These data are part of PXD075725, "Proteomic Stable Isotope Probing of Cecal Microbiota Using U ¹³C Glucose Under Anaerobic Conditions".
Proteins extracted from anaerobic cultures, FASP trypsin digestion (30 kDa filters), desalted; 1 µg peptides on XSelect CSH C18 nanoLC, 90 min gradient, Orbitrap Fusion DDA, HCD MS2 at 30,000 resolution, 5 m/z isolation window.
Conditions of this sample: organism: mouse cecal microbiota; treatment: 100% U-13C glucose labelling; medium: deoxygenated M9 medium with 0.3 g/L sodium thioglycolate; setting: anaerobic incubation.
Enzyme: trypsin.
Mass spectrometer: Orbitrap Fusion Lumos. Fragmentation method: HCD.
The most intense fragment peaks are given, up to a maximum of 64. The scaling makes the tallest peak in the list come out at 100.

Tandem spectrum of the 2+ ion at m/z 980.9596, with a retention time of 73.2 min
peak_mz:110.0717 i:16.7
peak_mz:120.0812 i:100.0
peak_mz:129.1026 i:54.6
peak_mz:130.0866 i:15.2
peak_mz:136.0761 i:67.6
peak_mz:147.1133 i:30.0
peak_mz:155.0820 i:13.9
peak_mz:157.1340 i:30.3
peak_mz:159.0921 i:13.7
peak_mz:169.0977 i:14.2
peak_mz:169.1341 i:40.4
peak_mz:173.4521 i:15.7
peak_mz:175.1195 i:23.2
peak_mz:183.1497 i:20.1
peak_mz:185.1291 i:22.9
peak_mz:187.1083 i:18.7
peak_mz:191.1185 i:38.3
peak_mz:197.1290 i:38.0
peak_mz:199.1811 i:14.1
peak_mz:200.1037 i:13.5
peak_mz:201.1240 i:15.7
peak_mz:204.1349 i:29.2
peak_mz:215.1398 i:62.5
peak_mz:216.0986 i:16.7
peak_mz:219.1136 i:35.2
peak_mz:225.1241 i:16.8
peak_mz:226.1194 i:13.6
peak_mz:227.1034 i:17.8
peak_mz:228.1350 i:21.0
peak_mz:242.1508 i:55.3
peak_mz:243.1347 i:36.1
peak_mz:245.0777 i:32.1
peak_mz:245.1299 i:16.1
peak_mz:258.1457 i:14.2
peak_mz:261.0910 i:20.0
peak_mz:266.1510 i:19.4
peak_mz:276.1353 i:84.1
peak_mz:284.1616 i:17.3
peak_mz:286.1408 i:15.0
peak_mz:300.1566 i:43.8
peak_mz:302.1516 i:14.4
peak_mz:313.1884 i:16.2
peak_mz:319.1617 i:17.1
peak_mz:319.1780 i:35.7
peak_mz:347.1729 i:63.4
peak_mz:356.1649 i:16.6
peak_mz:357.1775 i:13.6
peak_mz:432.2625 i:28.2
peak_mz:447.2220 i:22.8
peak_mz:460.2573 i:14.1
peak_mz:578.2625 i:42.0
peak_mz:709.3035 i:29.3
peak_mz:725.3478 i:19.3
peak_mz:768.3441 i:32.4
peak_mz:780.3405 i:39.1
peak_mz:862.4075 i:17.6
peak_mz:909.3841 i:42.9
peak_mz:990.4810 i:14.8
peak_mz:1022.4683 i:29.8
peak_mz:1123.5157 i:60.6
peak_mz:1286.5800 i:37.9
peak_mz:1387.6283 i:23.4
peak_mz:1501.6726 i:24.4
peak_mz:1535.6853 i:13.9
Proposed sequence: FAGALNTYTIEAMMQDGK, secure, 99%
Mass error: -1.2 ppm; Share of listed intensity explained: 71%; Neutral mass: 1959.905 Da; Order not fixed by the main ion series: F1-A2
Peak assignments: y1 at 147.1133 | y2 at 204.1349 | y3 at 319.1617 | y4 at 447.2220 | y5 at 578.2625 | y6 at 709.3035 | y7 at 780.3405 | y8 at 909.3841 | y9 at 1022.4683 | y10 at 1123.5157 | y11 at 1286.5800 | y12 at 1387.6283 | y13 at 1501.6726 | b2 at 219.1136 | b3 at 276.1353 | b4 at 347.1729 | b5 at 460.2573 | y1-H2O at 129.1026 | y1-NH3 at 130.0866 | y2-NH3 at 187.1083 | a2 at 191.1185 | a4 at 319.1780 | a5 at 432.2625 | int(AL-CO) at 157.1340 | int(AL) at 185.1291 | int(TI-H2O) at 197.1290 | int(AGA) at 200.1037 | int(TI) at 215.1398 | int(NT) at 216.0986 | int(IE-H2O) at 225.1241 | int(LN) at 228.1350 | int(GAL) at 242.1508 | int(IE) at 243.1347 | int(AGAL) at 313.1884 | imm F at 120.0812 | imm Y at 136.0761